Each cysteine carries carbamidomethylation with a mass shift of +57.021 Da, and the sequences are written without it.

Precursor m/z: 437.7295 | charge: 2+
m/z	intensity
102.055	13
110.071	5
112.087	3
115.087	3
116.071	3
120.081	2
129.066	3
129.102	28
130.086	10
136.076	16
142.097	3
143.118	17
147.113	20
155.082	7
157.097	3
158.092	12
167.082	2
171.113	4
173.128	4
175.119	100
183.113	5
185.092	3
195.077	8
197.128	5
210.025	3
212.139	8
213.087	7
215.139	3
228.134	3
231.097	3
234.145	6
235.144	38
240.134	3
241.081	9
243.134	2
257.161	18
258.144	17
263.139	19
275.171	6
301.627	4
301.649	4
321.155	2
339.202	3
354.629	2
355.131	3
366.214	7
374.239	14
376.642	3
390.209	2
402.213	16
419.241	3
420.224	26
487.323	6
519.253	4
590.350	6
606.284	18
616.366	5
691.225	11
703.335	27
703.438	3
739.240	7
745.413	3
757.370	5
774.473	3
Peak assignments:
- a1, 102.055
- y1-H2O, 129.102
- y1-NH3, 130.086
- y1, 147.113
- a2, 231.097
- b2-H2O, 241.081
- y2-H2O, 257.161
- y2-NH3, 258.144
- y2, 275.171
- y3, 374.239
- y4, 487.323
- y5, 616.366
- y6, 745.413
First choice: EEEIVQK
Confidence: high
Elemental formula: C37H63N9O15
Calculated monoisotopic mass: 873.4444 Da
Precursor mass error: +0.1 ppm
Measured neutral mass: 873.444 Da
Residues the ladder does not order: none

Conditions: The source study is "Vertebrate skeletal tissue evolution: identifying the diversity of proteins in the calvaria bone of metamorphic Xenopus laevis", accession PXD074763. This one is from Xenopus laevis. The sample was digested using trypsin. Tandem mass spectra were obtained on Q Exactive HF-X. The software merged each recognised isotope cluster into one peak at charge 1.